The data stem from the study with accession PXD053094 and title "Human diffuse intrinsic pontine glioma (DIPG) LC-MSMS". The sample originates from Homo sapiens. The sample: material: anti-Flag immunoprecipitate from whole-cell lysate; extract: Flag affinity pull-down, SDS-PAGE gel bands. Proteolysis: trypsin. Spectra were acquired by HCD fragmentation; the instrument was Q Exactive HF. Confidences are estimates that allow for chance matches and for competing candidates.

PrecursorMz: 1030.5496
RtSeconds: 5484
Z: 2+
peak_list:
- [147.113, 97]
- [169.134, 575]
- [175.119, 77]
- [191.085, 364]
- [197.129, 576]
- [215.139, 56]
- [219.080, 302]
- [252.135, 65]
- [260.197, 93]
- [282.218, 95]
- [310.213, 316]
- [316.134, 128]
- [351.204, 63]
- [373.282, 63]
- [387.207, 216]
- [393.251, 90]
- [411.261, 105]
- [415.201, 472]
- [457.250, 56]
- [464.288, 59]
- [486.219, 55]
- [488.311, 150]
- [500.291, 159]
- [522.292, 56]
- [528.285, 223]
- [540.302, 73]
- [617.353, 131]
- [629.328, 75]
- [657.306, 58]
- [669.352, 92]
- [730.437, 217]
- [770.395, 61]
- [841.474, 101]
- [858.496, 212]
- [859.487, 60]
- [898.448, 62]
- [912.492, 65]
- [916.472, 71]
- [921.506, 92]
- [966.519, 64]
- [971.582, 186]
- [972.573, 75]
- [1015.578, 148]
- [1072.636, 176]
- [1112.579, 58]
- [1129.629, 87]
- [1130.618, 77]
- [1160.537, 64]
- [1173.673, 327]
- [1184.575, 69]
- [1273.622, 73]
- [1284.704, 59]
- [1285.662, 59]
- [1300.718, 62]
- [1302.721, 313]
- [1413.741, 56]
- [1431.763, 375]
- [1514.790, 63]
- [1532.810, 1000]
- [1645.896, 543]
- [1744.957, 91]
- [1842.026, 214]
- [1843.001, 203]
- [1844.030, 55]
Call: M(ox)APVITEETTLQLEDIIK
Probability correct: 99%
Could also be: none
Mods: oxidation on M1; Bonds covered: 16 of 17; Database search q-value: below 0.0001; Protein match: U3 small nucleolar ribonucleoprotein protein MPP10 (MPHOSPH10, O00566); Residues: 413-430; Taxon: Homo sapiens; Measured neutral mass: 2059.085 Da
Marked peaks:
- 147.113: y1
- 169.134: int(PV-CO)
- 191.085: a2
- 197.129: int(PV)
- 215.139: int(IT)
- 219.080: b2
- 252.135: b3-CH4SO
- 260.197: y2
- 310.213: int(PVI)
- 316.134: b3
- 351.204: b4-CH4SO
- 373.282: y3
- 387.207: a4
- 411.261: int(PVIT)
- 415.201: b4
- 464.288: b5-CH4SO
- 486.219: int(QLED)
- 488.311: y4
- 500.291: a5
- 528.285: b5
- 540.302: int(PVITE)
- 617.353: y5
- 629.328: b6
- 669.352: int(PVITEE)
- 730.437: y6
- 841.474: y7-NH3
- 858.496: y7
- 921.506: y16++
- 971.582: y8
- 1072.636: y9
- 1173.673: y10
- 1284.704: y11-H2O
- 1302.721: y11
- 1413.741: y12-H2O
- 1431.763: y12
- 1514.790: y13-H2O
- 1532.810: y13
- 1645.896: y14
- 1744.957: y15
- 1842.026: y16